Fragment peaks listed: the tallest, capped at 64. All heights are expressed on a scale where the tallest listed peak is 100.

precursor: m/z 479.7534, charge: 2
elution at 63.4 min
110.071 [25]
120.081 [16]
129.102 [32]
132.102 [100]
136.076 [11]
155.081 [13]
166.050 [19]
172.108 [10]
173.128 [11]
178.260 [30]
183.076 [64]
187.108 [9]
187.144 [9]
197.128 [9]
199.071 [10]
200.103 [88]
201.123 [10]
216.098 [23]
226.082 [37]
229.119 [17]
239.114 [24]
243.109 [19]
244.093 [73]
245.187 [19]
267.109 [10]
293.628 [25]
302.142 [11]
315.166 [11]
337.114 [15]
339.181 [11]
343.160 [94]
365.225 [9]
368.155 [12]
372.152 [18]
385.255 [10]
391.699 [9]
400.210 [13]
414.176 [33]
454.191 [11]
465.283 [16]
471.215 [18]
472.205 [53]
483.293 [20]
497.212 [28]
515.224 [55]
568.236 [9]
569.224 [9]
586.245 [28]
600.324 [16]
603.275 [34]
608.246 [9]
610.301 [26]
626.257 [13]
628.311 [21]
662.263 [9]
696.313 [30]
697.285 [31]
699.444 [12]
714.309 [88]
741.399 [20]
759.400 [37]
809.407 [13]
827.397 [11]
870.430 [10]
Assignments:
- 132.102: y1
- 245.187: y2
- 483.293: y4
- 759.400: y6
- 200.103: b2
- 465.283: y4-H2O
- 741.399: y6-H2O
- 870.430: y7-NH3
- 183.076: b2-NH3
- 696.313: b6-H2O
- 172.108: a2
- 368.155: int(EHT)
- 414.176: int(FEH)
- 515.224: int(FEHT)
- 110.071: imm(H)
- 120.081: imm(F)
Candidates, best first:
1) AQFEHTIL - 65%
2) AQFEHTLL - 35%
Neutral mass: 957.492 Da

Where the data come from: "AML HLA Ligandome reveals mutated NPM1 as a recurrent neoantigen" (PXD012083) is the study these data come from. Sample origin: Homo sapiens. The sample: clinical group: acute myeloid leukemia; extract: HLA-bound peptides (immunoprecipitation). No protease was used to prepare these peptides. The fragments were produced by HCD.